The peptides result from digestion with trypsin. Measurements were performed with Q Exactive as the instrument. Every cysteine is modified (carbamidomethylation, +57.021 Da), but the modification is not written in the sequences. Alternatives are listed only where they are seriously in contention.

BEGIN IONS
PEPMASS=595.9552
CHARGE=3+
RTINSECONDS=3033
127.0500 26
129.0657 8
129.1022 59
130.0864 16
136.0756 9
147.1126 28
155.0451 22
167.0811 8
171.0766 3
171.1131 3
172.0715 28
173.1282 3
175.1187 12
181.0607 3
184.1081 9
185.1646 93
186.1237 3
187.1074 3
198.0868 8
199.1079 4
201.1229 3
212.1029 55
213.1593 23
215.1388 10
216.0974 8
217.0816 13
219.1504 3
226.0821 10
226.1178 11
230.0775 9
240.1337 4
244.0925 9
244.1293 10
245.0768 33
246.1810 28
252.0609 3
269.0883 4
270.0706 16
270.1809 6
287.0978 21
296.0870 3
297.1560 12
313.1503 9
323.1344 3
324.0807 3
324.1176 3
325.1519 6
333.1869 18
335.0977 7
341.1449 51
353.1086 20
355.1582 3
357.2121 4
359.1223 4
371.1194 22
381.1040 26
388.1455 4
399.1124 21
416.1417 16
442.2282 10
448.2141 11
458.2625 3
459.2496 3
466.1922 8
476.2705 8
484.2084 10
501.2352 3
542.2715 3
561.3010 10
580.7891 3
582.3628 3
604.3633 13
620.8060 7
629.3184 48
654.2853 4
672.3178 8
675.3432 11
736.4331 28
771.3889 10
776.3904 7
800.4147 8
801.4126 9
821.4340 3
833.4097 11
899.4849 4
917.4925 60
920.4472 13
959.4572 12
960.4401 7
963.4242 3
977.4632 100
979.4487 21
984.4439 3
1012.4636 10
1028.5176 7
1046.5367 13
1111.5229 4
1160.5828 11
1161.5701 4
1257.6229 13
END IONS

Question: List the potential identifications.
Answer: GNDEIPNEPTDKTEVK, 0.99

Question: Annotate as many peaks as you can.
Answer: 129.1022 [y1-H2O]; 130.0864 [y1-NH3]; 147.1126 [y1]; 155.0451 [b2-NH3]; 172.0715 [b2]; 246.1810 [y2]; 269.0883 [b3-H2O]; 270.0706 [b3-NH3]; 287.0978 [b3]; 323.1344 [internal PNE-H2O]; 341.1449 [internal PNE]; 357.2121 [y3-H2O]; 359.1223 [internal NDE]; 388.1455 [a4]; 399.1124 [b4-NH3]; 416.1417 [b4]; 442.2282 [internal PTDK]; 458.2625 [y4-H2O]; 459.2496 [y8++]; 476.2705 [y4]; 580.7891 [y10++]; 604.3633 [y5]; 620.8060 [y11-NH3++]; 629.3184 [y11++]; 672.3178 [internal PTDKTE]; 899.4849 [y8-H2O]; 917.4925 [y8]; 1028.5176 [y9-H2O]; 1046.5367 [y9]; 1160.5828 [y10]; 1257.6229 [y11]
Likely interfering peptide: VIGSGTNLDSAR (2+, m/z 595.31): 175.1187 [y1]; 213.1593 [b2]; 270.1809 [b3]; 333.1869 [y3]; 448.2141 [y4]; 561.3010 [y5]; 675.3432 [y6]; 776.3904 [y7]; 833.4097 [y8]; 920.4472 [y9]; 977.4632 [y10]